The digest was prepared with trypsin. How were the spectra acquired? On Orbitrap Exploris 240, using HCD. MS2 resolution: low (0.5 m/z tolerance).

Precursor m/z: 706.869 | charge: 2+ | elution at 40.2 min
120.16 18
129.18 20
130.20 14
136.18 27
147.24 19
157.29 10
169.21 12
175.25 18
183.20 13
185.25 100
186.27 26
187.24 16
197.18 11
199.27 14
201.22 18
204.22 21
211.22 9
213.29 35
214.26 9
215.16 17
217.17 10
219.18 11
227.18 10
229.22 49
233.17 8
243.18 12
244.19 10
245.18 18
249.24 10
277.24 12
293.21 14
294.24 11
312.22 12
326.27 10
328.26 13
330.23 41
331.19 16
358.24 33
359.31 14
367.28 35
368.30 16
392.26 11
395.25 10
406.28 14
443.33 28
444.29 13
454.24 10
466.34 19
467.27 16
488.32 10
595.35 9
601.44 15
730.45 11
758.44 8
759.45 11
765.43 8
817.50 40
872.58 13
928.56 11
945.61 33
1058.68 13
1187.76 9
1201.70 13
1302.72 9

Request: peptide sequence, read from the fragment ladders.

The precursor ion at m/z 706.869 carries charge 2+, so its neutral mass is 1411.723 Da.

Starting from water plus a proton (19.018), the y series reads from the C-terminus:
y1 147.24: +128.22 = K/Q
y2 204.22: +56.98 = G
y3 367.28: +163.06 = Y
y4 466.34: +99.06 = V
y5 595.35: +129.01 = E
y6 758.44: +163.09 = Y
Step from the final y ion to the whole peptide (MH+): 654.29 = an open gap

b fragments, read from the N-terminus, starting with one proton (1.007):
b2 213.29: +212.28 = a mass that would fit D + P, or L/I + V
b3 328.26: +114.97 = D
b4 443.33: +115.07 = D

Given the precursor mass, the b ion at 443.33 and the y ion at 758.44 break bonds that are 211.97 apart: a mass that would fit D + P, or L/I + V

What the steps support is <212.28>DD<211.97>YEVYG(K/Q); they leave the rest open.

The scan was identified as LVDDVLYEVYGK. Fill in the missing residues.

212.28 Da is LV, whose residues add up to 212.152.
211.97 Da is VL, whose residues add up to 212.152.
Its calculated mass is 1411.723 Da, and the precursor gives 1411.723.

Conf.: 99%
Fragment matches: 147.24 [y1]; 204.22 [y2]; 367.28 [y3]; 466.34 [y4]; 595.35 [y5]; 758.44 [y6]; 213.29 [b2]; 328.26 [b3]; 443.33 [b4]; 129.18 [y1-H2O]; 185.25 [a2]; 136.18 [imm. Y]